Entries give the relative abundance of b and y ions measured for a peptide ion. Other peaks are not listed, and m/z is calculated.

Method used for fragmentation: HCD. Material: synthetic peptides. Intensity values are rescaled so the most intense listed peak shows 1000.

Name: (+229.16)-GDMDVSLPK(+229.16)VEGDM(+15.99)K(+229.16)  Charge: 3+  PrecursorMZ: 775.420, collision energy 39
287.192(90) (b1+)
376.276(230) (y1+)
402.219(540) (b2+)
523.311(90) (y2+)
533.259(80) (b3+)
648.286(1000) (b4+)
689.394(100) (y8++)
695.360(50) (y4+)
701.394(350) (b9++)
747.354(290) (b5+)
750.928(130) (b10++)
815.450(140) (b11++)
824.402(40) (y5+)
834.386(460) (b6+)
843.960(20) (b12++)
901.474(300) (b13++)
947.471(250) (b7+)

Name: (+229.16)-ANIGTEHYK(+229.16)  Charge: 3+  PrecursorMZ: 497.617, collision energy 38
301.207(80) (b1+)
338.703(400) (y3++)
376.276(690) (y1+)
403.224(20) (y4++)
415.250(290) (b2+)
453.748(40) (y5++)
476.756(140) (b7++)
482.258(30) (y6++)
528.334(130) (b3+)
538.801(20) (y7++)
539.339(1000) (y2+)
585.356(230) (b4+)
676.398(200) (y3+)
686.403(200) (b5+)
805.441(50) (y4+)
815.446(430) (b6+)
906.488(20) (y5+)
952.505(30) (b7+)
963.510(30) (y6+)

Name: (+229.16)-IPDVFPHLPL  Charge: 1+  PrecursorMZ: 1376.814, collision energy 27
342.239(20) (y3+)
343.254(70) (b1+)
479.298(10) (y4+)
555.334(150) (b3+)
576.350(110) (y5+)
654.402(170) (b4+)
723.419(50) (y6+)
801.471(650) (b5+)
822.487(50) (y7+)
898.524(40) (b6+)
1034.567(270) (y9+)
1035.583(400) (b7+)
1148.667(1000) (b8+)
1245.719(20) (b9+)

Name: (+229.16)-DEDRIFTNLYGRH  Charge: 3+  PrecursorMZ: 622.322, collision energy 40
156.077(1000) (y1+)
312.178(10) (y2+)
345.197(400) (b1+)
369.199(60) (y3+)
373.188(240) (b4++)
429.730(10) (b5++)
474.240(170) (b2+)
503.264(30) (b6++)
532.263(90) (y4+)
553.788(50) (b7++)
589.267(300) (b3+)
610.809(360) (b8++)
638.849(40) (y10++)
645.347(50) (y5+)
667.351(130) (b9++)
696.363(30) (y11++)
748.883(50) (b10++)
759.390(50) (y6+)
760.884(20) (y12++)
777.393(100) (b11++)
855.444(40) (b12++)
860.437(60) (y7+)
1007.506(40) (y8+)
1220.611(10) (b8+)

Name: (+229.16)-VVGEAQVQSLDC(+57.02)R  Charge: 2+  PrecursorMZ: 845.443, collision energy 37
175.119(100) (y1+)
329.239(410) (b1+)
335.150(1000) (y2+)
428.307(150) (b2+)
450.177(30) (y3+)
485.328(70) (b3+)
563.261(20) (y4+)
614.371(200) (b4+)
650.293(40) (y5+)
685.408(120) (b5+)
778.351(30) (y6+)
813.467(220) (b6+)
877.420(30) (y7+)
912.535(80) (b7+)
1005.478(30) (y8+)
1040.594(40) (b8+)
1076.515(80) (y9+)
1127.626(20) (b9+)
1205.558(20) (y10+)
1262.579(100) (y11+)
1355.737(50) (b11+)
1361.648(130) (y12+)

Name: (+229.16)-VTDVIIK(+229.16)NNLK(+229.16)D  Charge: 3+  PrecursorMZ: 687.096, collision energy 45
329.239(430) (b1+)
430.286(100) (b2+)
491.303(200) (y2+)
545.313(1000) (b3+)
595.369(70) (y6++)
604.387(80) (y3+)
614.407(30) (b7++)
644.382(480) (b4+)
651.911(50) (y7++)
671.429(90) (b8++)
718.430(100) (y4+)
728.450(70) (b9++)
757.466(360) (b5+)
757.987(60) (y9++)
832.473(150) (y5+)
870.550(120) (b6+)
1189.730(30) (y6+)
1302.815(40) (y7+)

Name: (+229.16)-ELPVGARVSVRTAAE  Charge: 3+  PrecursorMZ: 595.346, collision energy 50
148.060(240) (y1+)
219.098(110) (y2+)
359.213(760) (b1+)
472.297(1000) (b2+)
476.793(60) (b7++)
494.780(20) (y9++)
526.327(10) (b8++)
547.283(30) (y5+)
569.350(100) (b3+)
569.843(70) (b9++)
619.377(40) (b10++)
646.352(20) (y6+)
656.870(30) (y13++)
668.418(80) (b4+)
713.412(30) (y14++)
725.440(130) (b5+)
733.384(100) (y7+)
783.470(30) (b13++)
796.477(40) (b6+)
832.452(80) (y8+)
988.553(10) (y9+)

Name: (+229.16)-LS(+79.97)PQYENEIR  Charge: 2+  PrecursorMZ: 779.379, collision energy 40
175.119(850) (y1+)
288.203(1000) (y2+)
343.254(570) (b1+)
417.246(70) (y3+)
510.253(70) (b2+)
531.289(380) (y4+)
660.331(100) (y5+)
735.364(90) (b4+)
823.394(150) (y6+)
951.453(70) (y7+)
1048.506(720) (y8+)

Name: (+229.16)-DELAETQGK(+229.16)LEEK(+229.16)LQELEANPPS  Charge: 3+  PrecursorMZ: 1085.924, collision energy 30
203.103(153) (y2+)
300.155(1000) (y3+)
345.197(41) (b1+)
414.198(51) (y4+)
474.240(20) (b2+)
587.324(20) (b3+)
658.361(10) (b4+)
715.898(20) (b9++)
787.404(20) (b5+)
836.962(31) (b11++)
901.483(20) (b12++)
1016.510(10) (b7+)
1136.654(51) (b14++)
1200.683(31) (b15++)
1265.204(61) (b16++)
1321.746(31) (b17++)
1386.268(71) (b18++)
1421.786(82) (b19++)
1430.789(10) (b9+)
1456.287(20) (y22++)
1478.808(398) (b20++)

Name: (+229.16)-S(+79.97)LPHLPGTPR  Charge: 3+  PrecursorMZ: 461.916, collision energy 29
175.119(10) (y1+)
264.150(150) (y5++)
272.172(10) (y2+)
320.692(20) (y6++)
372.686(800) (b4++)
397.169(20) (b1+)
430.241(50) (y4+)
437.748(10) (y8++)
510.253(30) (b2+)
527.294(1000) (y5+)
607.305(20) (b3+)
640.378(70) (y6+)
744.364(80) (b4+)

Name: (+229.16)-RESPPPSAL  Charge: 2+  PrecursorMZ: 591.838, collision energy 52
132.102(180) (y1+)
203.139(70) (y2+)
290.171(20) (y3+)
350.203(540) (b4++)
386.271(190) (b1+)
387.224(90) (y4+)
398.729(1000) (b5++)
447.256(100) (b6++)
484.277(150) (y5+)
515.314(80) (b2+)
581.329(30) (y6+)
602.346(90) (b3+)